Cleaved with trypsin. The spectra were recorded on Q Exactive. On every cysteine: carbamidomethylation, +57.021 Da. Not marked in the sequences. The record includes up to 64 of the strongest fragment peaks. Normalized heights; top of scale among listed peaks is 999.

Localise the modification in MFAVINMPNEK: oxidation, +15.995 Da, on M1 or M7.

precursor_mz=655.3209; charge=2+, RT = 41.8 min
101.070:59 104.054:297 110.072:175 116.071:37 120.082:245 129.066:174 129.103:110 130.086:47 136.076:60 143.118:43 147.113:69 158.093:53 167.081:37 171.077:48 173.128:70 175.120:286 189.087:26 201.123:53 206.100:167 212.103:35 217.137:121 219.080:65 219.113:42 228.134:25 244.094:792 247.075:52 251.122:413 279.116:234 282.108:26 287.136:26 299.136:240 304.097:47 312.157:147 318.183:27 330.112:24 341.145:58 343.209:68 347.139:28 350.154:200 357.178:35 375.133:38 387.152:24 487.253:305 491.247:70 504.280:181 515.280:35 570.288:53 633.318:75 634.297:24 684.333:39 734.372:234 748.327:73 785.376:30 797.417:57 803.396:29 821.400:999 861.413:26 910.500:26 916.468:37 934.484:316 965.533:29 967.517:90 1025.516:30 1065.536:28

Position of the modification: M7. Written out: MFAVINM(ox)PNEK. Evidence: b2 at 279.116, b3 at 350.154 and y6 at 748.327. Fits M7. Does not fit M1.

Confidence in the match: very high, 99%
Peak annotations: 104.054 (immonium M), 120.082 (immonium F), 129.103 (y1-18), 130.086 (y1-17), 147.113 (y1), 251.122 (a2), 279.116 (b2), 318.183 (internal FAV), 341.145 (internal PNE), 350.154 (b3), 487.253 (y4), 570.288 (y5-64), 634.297 (y5), 684.333 (y6-64), 748.327 (y6), 797.417 (y7-64), 861.413 (y7), 967.517 (y9-64)
Probably mixed in: AGDMLSTESLER, 2+, precursor 654.81. Ions: 129.066 (b2), 175.120 (y1), 244.094 (b3), 375.133 (b4), 504.280 (y4), 633.318 (y5), 734.372 (y6), 821.400 (y7), 934.484 (y8)